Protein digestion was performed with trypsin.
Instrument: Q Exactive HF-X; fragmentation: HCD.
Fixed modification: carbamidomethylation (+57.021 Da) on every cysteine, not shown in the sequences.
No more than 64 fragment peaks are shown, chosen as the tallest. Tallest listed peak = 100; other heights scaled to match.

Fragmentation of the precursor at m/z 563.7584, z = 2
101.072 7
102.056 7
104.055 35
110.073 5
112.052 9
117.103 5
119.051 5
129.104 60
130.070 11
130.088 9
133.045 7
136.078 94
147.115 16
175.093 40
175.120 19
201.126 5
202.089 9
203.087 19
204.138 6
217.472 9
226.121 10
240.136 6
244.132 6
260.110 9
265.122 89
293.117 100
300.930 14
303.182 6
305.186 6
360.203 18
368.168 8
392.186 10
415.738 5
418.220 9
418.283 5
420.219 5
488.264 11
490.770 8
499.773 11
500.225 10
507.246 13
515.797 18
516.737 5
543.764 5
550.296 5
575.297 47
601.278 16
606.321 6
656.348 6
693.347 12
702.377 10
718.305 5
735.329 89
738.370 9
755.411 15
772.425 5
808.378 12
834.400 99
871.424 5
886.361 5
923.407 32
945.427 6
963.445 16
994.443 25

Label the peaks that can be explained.
175.120 = y1, 303.182 = y2, 360.203 = y3, 488.264 = y4, 575.297 = y5, 735.329 = y6, 368.168 = y6++, 834.400 = y7, 963.445 = y8, 293.117 = b2, 392.186 = b3, 718.305 = y6-NH3, 945.427 = y8-H2O, 265.122 = a2, 260.110 = internal-VC, 101.072 = imm(Q), 102.056 = imm(E), 133.045 = imm(C(cam)), 136.078 = imm(Y)

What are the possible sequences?
YEVCSQGQR - confident

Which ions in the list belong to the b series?
b2 and b3.